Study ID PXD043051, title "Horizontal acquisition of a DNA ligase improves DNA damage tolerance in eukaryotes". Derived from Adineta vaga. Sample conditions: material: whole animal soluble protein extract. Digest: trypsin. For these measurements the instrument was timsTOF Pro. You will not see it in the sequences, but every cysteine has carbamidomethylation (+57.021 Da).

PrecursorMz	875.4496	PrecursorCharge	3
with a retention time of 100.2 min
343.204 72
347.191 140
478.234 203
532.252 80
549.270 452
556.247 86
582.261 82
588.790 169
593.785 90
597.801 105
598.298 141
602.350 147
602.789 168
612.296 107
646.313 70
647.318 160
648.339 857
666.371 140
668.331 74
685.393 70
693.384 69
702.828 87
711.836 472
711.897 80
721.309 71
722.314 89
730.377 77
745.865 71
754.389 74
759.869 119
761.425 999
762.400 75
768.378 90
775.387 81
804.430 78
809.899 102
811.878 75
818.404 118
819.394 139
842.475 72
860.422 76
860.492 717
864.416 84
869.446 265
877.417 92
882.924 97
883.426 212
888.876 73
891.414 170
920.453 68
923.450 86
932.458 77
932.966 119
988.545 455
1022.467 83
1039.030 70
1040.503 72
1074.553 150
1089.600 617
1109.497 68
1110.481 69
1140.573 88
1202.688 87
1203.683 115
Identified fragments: y7+ = 761.43; y6+ = 648.34; y8+ = 860.49; y10+ = 1089.60; b13++ = 711.84; y9+ = 988.55; y5+ = 549.27; parent-H2O+++ = 869.45; y4+ = 478.23; b8+ = 891.41; b11-H2O++ = 602.79; b12++ = 647.32; y3+ = 347.19; y12++ = 666.37; b17++ isotope = 932.97; b14-NH3++ = 759.87; y11+ isotope = 1203.68; b15-H2O++ = 809.90; b16++ = 882.92; b14++ = 768.38; b13-H2O++ = 702.83; y11+ = 1202.69; b17-H2O++ = 923.45; b9+ = 1022.47; y5-NH3+ = 532.25; b17++ = 932.46; y8-H2O+ = 842.48; b6+ = 721.31; y13-NH3++ = 693.38; b10+ = 1109.50
Suggested sequence: FDKESNGLMSLAELTQVLVAMAEK
Assignment confidence: 0.99
Lower-ranked matches: none
Mods: none | Elemental formula: C114H190N28O38S2 | Calculated monoisotopic mass: 2623.3237 Da | Precursor mass error: +1.2 ppm | Share of listed intensity explained: 69% | Cleavages seen: 14 of 23 | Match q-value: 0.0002 | Neutral mass: 2623.327 Da | Peptide ends: one end was not made by the enzyme